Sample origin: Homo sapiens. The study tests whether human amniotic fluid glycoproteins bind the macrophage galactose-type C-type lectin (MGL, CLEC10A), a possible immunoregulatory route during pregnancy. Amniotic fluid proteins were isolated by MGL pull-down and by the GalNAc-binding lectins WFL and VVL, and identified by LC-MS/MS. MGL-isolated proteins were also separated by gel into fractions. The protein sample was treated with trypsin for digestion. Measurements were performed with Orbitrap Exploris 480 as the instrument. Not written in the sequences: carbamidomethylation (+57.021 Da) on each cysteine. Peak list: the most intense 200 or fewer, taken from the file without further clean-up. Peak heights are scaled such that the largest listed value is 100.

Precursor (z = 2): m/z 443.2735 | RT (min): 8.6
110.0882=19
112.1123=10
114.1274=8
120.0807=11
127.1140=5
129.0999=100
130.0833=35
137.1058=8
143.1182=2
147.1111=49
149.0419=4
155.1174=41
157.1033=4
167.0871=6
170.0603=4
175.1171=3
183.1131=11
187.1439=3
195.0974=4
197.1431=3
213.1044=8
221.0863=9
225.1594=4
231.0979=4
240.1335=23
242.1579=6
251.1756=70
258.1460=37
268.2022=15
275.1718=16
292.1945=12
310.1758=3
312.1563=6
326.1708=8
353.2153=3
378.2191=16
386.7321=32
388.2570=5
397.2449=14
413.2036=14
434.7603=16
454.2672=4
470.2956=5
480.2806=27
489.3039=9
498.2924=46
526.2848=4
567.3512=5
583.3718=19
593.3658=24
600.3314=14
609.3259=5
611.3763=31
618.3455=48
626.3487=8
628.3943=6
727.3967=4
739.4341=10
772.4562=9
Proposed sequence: no peptide assigned
Precursor neutral mass: 884.532 Da